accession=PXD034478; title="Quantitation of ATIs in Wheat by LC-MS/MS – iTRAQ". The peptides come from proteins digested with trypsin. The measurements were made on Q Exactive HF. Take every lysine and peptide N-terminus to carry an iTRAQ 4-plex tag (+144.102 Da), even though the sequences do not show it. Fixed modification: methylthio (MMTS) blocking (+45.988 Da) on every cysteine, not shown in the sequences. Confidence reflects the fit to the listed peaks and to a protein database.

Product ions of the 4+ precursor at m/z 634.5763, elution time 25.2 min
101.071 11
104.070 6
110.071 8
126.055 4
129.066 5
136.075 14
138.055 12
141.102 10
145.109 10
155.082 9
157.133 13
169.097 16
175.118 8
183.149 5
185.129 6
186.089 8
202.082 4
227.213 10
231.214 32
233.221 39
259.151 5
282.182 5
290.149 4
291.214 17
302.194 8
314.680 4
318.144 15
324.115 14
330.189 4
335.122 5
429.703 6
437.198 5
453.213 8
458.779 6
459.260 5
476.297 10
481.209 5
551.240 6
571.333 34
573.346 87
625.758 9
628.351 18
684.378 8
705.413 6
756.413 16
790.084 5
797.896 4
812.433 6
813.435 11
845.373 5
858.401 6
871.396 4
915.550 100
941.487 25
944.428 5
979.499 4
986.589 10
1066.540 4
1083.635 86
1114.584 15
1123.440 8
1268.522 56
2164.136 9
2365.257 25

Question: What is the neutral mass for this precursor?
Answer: The neutral mass is 2534.276 Da, from (m/z − 1.00728) × 4.

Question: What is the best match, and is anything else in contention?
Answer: GQQLGQGQPGYYPTSQQPGQK - high

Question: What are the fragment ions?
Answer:
- y1, 291.214
- y3, 476.297
- y4, 573.346
- y9, 1114.584
- y13++, 797.896
- b2, 330.189
- b4, 571.333
- b5, 628.351
- b6, 756.413
- b7, 813.435
- b8, 941.487
- y3-NH3, 459.260
- y5-NH3, 684.378
- y6-NH3, 812.433
- a2, 302.194
- int. PGY, 318.144
- int. PGYY, 481.209
- immonium Q, 101.071
- immonium Y, 136.075
- cleaved tag, 145.109